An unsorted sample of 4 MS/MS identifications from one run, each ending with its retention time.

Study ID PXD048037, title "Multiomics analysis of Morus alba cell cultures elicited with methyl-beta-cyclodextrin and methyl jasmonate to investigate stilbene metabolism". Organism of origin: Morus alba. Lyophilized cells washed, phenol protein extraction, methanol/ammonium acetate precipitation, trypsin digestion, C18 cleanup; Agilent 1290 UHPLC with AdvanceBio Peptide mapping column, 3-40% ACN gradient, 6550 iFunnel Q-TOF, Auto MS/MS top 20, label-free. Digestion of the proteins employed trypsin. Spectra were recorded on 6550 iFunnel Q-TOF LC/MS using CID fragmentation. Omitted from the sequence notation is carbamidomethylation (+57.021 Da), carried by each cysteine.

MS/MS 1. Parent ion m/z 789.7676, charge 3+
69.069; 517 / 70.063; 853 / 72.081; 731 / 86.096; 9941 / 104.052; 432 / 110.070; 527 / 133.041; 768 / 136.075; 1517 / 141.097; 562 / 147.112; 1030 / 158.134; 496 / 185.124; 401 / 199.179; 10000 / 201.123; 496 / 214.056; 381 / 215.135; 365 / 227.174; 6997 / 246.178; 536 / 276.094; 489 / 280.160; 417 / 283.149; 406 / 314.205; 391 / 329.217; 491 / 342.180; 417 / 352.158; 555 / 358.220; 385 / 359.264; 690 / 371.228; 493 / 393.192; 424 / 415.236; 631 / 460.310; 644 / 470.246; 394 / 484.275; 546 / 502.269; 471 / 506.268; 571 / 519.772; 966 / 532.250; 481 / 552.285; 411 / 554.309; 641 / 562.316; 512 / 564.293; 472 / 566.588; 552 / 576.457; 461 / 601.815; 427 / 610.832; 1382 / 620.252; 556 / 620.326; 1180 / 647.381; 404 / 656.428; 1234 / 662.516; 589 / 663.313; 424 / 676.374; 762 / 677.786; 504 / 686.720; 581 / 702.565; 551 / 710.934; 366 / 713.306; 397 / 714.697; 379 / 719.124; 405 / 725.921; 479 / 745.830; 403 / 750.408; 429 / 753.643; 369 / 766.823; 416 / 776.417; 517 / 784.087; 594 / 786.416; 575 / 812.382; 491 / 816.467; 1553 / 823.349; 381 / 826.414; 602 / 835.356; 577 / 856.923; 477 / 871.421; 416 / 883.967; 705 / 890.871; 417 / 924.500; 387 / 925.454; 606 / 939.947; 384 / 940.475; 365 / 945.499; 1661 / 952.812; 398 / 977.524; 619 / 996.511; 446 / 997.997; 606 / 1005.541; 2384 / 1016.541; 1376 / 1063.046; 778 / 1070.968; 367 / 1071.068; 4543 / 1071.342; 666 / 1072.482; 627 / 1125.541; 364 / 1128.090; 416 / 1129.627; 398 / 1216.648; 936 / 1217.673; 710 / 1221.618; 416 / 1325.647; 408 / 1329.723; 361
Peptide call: LIMGSVSNHVISLAECPVTIVK 0.99
Annotated peaks: {"199.179": "a2", "86.096": "immonium L/I", "227.174": "b2", "1071.068": "y20(2+)", "1005.541": "y19(2+)", "945.499": "y8", "816.467": "y7", "610.832": "b12-18(2+)", "1016.541": "y9", "656.428": "y6", "147.112": "y1", "519.772": "b10(2+)", "1216.648": "y11", "70.063": "immonium P", "133.041": "immonium C(cam)", "676.374": "b13(2+)", "72.081": "immonium V", "883.967": "y16(2+)", "359.264": "y3", "460.310": "y4", "415.236": "b4", "784.087": "p-17(3+)", "246.178": "y2", "110.070": "immonium H", "776.417": "b15(2+)", "201.123": "IS internal", "502.269": "b5", "996.511": "b19-17(2+)", "104.052": "immonium M", "1221.618": "b12-17", "1129.627": "y10", "470.246": "b9(2+)", "314.205": "ISL internal", "924.500": "y17-18(2+)", "358.220": "b3", "1329.723": "y12"}
RT (min): 89.9

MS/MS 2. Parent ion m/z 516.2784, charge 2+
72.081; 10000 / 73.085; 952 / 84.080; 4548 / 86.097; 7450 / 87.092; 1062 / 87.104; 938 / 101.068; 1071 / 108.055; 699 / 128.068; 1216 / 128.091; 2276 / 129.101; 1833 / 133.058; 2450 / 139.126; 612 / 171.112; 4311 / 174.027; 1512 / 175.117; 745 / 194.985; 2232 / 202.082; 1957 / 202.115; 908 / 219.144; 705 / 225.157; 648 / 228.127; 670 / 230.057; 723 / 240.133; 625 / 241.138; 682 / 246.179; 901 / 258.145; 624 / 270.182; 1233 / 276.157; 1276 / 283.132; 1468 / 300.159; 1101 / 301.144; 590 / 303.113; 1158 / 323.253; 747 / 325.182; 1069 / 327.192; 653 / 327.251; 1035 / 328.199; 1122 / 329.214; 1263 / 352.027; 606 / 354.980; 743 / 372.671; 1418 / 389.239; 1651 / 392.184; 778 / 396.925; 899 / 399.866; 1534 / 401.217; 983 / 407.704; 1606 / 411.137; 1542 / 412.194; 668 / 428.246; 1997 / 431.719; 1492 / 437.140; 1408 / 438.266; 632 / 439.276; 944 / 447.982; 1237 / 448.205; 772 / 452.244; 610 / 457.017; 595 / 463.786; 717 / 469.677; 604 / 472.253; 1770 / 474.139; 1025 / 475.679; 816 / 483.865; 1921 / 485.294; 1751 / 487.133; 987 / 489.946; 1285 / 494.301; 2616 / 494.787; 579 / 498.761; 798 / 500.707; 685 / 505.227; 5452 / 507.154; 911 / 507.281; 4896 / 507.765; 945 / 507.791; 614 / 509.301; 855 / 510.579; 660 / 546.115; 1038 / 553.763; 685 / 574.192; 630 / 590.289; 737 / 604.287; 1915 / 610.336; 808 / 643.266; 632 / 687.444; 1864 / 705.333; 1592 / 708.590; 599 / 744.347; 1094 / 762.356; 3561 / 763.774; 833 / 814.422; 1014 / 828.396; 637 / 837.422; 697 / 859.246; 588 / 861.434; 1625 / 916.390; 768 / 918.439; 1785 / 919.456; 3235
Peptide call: LGVGTVGEDGK 0.90
Annotated peaks: {"72.081": "immonium V", "86.097": "immonium L/I", "505.227": "y5", "84.080": "immonium K-17", "171.112": "b2", "762.356": "y8", "428.246": "b5", "604.287": "y6", "129.101": "y1-18", "918.439": "y10", "861.434": "y9", "705.333": "y7", "372.671": "y8-18(2+)", "270.182": "b3", "744.347": "y8-18", "73.085": "immonium V+i", "507.765": "p-17(2+)", "509.301": "b6-18", "448.205": "y4", "828.396": "b9", "240.133": "VGT-18 internal", "258.145": "VGT internal", "301.144": "y3-18"}
RT (min): 28.1

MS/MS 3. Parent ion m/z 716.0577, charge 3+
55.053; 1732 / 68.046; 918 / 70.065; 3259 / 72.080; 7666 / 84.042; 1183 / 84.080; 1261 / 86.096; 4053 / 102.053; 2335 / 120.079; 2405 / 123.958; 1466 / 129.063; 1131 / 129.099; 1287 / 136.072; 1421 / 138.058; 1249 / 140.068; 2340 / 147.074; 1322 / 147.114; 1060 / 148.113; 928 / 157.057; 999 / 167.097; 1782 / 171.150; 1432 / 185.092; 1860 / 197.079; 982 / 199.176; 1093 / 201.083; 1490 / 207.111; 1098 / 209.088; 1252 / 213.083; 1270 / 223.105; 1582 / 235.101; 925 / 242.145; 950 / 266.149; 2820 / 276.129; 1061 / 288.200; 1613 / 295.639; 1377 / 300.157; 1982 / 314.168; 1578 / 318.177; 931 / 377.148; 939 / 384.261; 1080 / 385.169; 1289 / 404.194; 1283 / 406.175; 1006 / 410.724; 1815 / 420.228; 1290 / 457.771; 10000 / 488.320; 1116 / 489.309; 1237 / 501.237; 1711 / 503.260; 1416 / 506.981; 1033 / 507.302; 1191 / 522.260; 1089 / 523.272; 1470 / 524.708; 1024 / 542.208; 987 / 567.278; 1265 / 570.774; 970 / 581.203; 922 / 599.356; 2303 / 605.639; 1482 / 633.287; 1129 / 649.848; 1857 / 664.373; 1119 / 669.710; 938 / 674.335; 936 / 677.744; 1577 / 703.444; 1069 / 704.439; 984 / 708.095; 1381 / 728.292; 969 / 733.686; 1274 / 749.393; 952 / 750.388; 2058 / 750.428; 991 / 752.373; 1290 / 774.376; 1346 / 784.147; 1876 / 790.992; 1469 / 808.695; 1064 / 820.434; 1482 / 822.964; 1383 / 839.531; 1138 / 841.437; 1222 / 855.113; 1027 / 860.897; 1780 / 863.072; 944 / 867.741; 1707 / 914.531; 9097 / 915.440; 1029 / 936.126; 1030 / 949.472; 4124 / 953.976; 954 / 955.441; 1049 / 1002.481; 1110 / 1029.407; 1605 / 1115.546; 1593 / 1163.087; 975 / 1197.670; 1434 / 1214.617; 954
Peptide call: FQQVFVAEPSVPDTISILR 0.99
Annotated peaks: {"457.771": "y8(2+)", "914.531": "y8", "72.080": "immonium V", "949.472": "b8", "86.096": "immonium L/I", "70.065": "immonium P", "120.079": "immonium F", "599.356": "y11(2+)", "300.157": "VAE internal", "288.200": "y2", "1115.546": "b10-18", "820.434": "b7", "1197.670": "y11", "503.260": "b4", "385.169": "AEPS internal", "404.194": "b3", "507.302": "y9(2+)", "488.320": "y4", "384.261": "y3-17", "276.129": "b2", "1214.617": "b11-18", "749.393": "b6"}
RT (min): 96.0

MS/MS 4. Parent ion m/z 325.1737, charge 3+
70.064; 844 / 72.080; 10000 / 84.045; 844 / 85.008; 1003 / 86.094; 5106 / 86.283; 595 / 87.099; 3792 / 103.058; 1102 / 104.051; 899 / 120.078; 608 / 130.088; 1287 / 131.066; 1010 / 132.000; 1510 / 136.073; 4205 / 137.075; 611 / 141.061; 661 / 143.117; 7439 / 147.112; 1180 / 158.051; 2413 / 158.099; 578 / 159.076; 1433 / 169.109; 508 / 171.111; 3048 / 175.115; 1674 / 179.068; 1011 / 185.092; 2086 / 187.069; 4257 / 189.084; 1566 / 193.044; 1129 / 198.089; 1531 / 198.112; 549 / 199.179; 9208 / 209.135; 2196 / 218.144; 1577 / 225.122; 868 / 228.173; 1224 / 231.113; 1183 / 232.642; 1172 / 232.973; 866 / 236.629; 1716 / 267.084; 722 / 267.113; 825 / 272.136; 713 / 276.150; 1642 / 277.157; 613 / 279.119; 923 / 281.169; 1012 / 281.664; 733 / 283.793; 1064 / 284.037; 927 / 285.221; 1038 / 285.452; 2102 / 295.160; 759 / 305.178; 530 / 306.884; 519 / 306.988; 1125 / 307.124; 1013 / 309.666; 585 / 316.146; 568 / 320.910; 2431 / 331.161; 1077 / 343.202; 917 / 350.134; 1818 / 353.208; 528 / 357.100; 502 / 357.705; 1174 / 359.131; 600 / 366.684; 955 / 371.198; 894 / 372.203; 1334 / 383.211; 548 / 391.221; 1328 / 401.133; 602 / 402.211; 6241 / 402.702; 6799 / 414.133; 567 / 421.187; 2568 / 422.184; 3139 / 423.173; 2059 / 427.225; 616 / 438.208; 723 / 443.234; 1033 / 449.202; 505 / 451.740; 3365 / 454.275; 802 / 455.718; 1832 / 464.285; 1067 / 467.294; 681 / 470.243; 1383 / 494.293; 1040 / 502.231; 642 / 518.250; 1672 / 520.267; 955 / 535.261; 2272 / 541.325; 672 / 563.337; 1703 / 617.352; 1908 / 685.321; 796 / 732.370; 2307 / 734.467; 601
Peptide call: AVADYVHAK 0.98
Annotated peaks: {"72.080": "immonium V", "143.117": "a2", "402.211": "y7(2+)", "136.073": "immonium Y", "451.740": "y8(2+)", "171.111": "b2", "732.370": "y6", "617.352": "y5", "350.134": "ADY internal", "130.088": "y1-17", "147.112": "y1", "443.234": "y8-17(2+)", "366.684": "y6(2+)", "454.275": "y4", "502.231": "b5-18", "137.075": "immonium Y+i", "449.202": "VADY internal"}
RT (min): 21.9